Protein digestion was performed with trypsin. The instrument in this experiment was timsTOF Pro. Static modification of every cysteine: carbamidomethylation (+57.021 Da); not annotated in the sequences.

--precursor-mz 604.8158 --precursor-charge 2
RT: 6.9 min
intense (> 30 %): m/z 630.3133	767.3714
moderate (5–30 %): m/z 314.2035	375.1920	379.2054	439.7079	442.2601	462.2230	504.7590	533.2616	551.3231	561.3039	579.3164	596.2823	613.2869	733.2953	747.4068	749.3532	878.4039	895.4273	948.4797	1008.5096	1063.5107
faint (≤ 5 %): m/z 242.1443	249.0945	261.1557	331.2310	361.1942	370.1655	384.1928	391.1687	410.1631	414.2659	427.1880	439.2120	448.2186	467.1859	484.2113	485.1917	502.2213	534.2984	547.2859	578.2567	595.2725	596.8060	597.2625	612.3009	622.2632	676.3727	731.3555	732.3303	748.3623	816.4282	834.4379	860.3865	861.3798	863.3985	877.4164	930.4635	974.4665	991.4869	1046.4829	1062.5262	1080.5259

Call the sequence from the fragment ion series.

The neutral mass calculated from the precursor m/z 604.8158 and charge 2+ is 1207.617 Da.

y series from the C-terminal end, starting value H2O + H+ (19.018):
y2 261.1557: +242.1379 = possibly E + L/I, or K + N
y3 375.1920: +114.0363 = N
y4 462.2230: +87.0310 = S
y5 533.2616: +71.0386 = A
y6 630.3133: +97.0517 = P
y7 767.3714: +137.0581 = H
y8 895.4273: +128.0559 = Q
y9 1008.5096: +113.0823 = L/I
Remainder from the last y ion to MH+: 200.11 = possibly L/I + S, or T + V

The b series is read from the N-terminus and starts from a proton (1.007):
b ion 314.2035: +313.1962 = a gap, not read here
b ion 442.2601: +128.0566 = Q
b ion 579.3164: +137.0563 = H
b ion 676.3727: +97.0563 = P
b ion 747.4068: +71.0341 = A
b ion 834.4379: +87.0311 = S
b ion 948.4797: +114.0418 = N
b ion 1062.5262: +114.0465 = N
From the final b ion to the full peptide (MH+, water subtracted): 128.09 = K

What the steps support is <200.11>LQHPASNNK; they leave the rest open. Each L may be isoleucine.

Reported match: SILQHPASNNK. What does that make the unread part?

- SI: calculated 200.116, observed 200.11
Whole peptide: calculated 1207.631 Da, measured 1207.617.

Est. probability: 99%
Peak assignments:
261.1557  y2
314.2035  b3
370.1655  internal-PASN
375.1920  y3
379.2054  internal-LQH
384.1928  y7^2
414.2659  a4
439.2120  y8-H2O^2
439.7079  y8-NH3^2
442.2601  b4
448.2186  y8^2
462.2230  y4
484.2113  internal-PASNN
504.7590  y9^2
533.2616  y5
551.3231  a5
561.3039  y10^2
579.3164  b5
612.3009  y6-H2O
613.2869  y6-NH3
630.3133  y6
676.3727  b6
747.4068  b7
749.3532  y7-H2O
767.3714  y7
816.4282  b8-H2O
834.4379  b8
877.4164  y8-H2O
878.4039  y8-NH3
895.4273  y8
930.4635  b9-H2O
948.4797  b9
991.4869  y9-NH3
1008.5096  y9
1062.5262  b10